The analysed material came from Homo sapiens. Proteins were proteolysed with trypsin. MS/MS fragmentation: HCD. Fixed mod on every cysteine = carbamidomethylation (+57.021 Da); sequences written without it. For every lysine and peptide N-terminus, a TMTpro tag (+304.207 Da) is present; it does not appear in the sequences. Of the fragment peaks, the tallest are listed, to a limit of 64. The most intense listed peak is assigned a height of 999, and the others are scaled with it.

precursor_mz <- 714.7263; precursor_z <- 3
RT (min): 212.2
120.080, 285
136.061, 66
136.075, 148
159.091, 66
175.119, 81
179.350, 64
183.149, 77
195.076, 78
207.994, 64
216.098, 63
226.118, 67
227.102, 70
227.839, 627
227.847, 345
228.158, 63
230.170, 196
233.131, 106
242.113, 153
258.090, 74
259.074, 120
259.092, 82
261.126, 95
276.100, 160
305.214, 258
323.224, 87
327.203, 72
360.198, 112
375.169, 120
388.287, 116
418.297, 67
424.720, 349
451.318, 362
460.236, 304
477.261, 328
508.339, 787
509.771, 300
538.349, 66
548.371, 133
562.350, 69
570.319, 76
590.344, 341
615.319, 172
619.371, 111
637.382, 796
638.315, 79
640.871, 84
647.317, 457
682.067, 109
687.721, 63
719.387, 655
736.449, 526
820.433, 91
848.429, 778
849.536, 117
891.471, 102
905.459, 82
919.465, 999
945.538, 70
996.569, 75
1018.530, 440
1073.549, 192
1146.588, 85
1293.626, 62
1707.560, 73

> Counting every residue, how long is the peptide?
It has 14 residues.

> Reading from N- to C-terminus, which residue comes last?
Lysine, K.

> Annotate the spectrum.
b6 (919.47) | y3 (637.38) | y2 (508.34) | b5 (848.43) | b4 (719.39) | y4 (736.45) | b7 (1018.53) | y1 (451.32) | b3 (590.34) | b2 (477.26) | whole tag (305.21) | internal QM(+15.99) (276.10) | internal VQM(+15.99) (375.17) | y5 (849.54) | y3-H2O (619.37) | internal M(+15.99)L-CO (233.13) | a6 (891.47) | internal M(+15.99)L (261.13) | a5 (820.43) | b8 (1146.59) | internal EE (259.09) | y6 (996.57) | a3 (562.35) | b9 (1293.63)

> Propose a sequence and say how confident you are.
GDLEEAVQM(+15.99)LVEGK, probability 0.99

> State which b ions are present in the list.
b2, b3, b4, b5, b6, b7, b8 and b9.

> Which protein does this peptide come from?
CUE domain-containing protein 2 (CUEDC2, Q9H467), residues 173 to 186.

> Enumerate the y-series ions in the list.
y1, y2, y3, y4, y5 and y6.

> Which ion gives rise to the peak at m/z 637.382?
Ion y3 is the peak at m/z 637.382: the last 3 residues (EGK), charge 1+.